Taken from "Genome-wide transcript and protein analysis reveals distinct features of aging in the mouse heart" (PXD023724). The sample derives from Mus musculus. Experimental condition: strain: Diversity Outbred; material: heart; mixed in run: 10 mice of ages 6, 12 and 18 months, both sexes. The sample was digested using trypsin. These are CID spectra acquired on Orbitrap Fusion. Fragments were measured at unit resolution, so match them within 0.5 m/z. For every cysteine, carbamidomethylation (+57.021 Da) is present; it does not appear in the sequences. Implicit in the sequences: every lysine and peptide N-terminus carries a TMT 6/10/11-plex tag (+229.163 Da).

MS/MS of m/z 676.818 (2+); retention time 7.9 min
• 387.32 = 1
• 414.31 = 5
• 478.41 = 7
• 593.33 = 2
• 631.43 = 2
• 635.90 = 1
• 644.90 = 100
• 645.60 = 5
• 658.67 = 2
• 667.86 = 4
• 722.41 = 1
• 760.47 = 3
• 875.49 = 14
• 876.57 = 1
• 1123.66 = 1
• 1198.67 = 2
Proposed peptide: GQSEEDM[Oxidation]VGR
Confidence: 85%
Other contenders: something unlisted [15%]
Mods: oxidation on M7
Molecular formula: C50[13C]4H90N15[15N]O22S
Theoretical neutral mass: 1351.6241 Da
Matched intensity: 21%
Bonds covered: 3 of 9
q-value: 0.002
Source protein: Xanthine dehydrogenase/oxidase (Xdh, Q00519)
Location: 569-578
Organism: Mus musculus
Observed mass: 1351.621 Da
Order not fixed by the main ion series: G1-E4, M7-R10
Ions assigned: 387.32 a2 | 478.41 y4 | 631.43 b4 | 667.86 precursor-H2O++ | 760.47 b5 | 875.49 b6 | 876.57 b6 isotope